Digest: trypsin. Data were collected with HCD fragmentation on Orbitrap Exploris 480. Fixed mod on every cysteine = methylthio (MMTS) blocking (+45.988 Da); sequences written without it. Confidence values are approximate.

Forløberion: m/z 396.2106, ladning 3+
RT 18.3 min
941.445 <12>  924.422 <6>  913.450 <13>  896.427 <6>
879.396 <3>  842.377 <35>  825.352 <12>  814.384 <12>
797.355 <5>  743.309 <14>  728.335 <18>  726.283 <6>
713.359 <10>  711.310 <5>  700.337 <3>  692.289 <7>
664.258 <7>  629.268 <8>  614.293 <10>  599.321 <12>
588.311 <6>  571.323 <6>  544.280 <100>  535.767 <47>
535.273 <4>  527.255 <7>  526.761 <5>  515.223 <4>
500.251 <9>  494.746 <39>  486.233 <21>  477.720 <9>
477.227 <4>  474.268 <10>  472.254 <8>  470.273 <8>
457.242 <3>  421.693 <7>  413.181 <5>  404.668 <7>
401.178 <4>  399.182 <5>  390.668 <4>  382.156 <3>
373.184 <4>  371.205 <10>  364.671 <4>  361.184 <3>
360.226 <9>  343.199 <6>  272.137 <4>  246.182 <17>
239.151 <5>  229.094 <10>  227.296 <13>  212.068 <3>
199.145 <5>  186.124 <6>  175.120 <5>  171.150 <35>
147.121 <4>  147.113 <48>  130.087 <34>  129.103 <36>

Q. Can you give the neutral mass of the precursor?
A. (m/z − 1.00728) × 3 = 1185.610 Da.

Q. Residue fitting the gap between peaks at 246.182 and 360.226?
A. The gap equals 114.044 and corresponds to asparagine (N), which has a residue mass of 114.043.

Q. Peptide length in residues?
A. Peptide length = 10 residues.

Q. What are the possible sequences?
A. VVRDENNNVK
Estimated confidence: 99%

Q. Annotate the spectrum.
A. 147.113 is y(1); 246.182 is y(2); 360.226 is y(3); 474.268 is y(4); 588.311 is y(5); 494.746 is y(8)++; 544.280 is y(9)++; 199.145 is b(2); 470.273 is b(4); 599.321 is b(5); 713.359 is b(6); 941.445 is b(8); 129.103 is y(1)-H2O; 130.087 is y(1)-NH3; 343.199 is y(3)-NH3; 457.242 is y(4)-NH3; 700.337 is y(6)-NH3; 486.233 is y(8)-NH3++; 535.273 is y(9)-H2O++; 535.767 is y(9)-NH3++; 924.422 is b(8)-NH3; 171.150 is a(2); 571.323 is a(5); 913.450 is a(8); 229.094 is int(NN); 272.137 is int(RD); 371.205 is int(VRD); 401.178 is int(RDE); 500.251 is int(VRDE); 515.223 is int(RDEN)

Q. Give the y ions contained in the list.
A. y1, y2, y3, y4, y5, y8 and y9.

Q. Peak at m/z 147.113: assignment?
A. The peak at m/z 147.113 is y(1): the last residue (K), charge 1+.

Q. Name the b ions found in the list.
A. b2, b4, b5, b6 and b8.

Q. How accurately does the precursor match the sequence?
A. Taking 396.2107 as the calculated m/z, the error equals -0.2 ppm.